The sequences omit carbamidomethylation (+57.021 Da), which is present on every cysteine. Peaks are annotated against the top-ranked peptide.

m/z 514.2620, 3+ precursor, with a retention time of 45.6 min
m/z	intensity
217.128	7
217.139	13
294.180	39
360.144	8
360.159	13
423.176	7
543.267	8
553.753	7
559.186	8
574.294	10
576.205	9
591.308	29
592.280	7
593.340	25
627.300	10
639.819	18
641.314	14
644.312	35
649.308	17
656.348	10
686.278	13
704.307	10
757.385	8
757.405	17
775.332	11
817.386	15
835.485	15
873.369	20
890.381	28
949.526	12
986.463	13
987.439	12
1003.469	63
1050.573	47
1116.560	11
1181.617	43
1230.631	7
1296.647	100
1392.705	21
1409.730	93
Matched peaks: 294.180 (y(2) +KF), 593.340 (y(4) +WI), 835.485 (y(6) +NK), 949.526 (y(7) +N), 1050.573 (y(8) +T), 1181.617 (y(9) +M), 591.308 (y(9) 2+), 1296.647 (y(10) +D), 1409.730 (y(11) +L), 360.159 (b(3) +MLD), 639.819 (y(10)-H2O 2+), 1392.705 (y(11)-NH3), 217.139 (a(2)), 543.267 (int(NNKW))
Matches:
* MLDMTNNKWIKF (0.99)
Molecular formula: C70H109N17O18S2
Explained intensity: 56%
Backbone bonds with an ion: 8 of 11

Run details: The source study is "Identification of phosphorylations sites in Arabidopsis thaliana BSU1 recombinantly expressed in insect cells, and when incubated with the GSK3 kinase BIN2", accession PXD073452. Sample from Arabidopsis thaliana. The digest was prepared with chymotrypsin.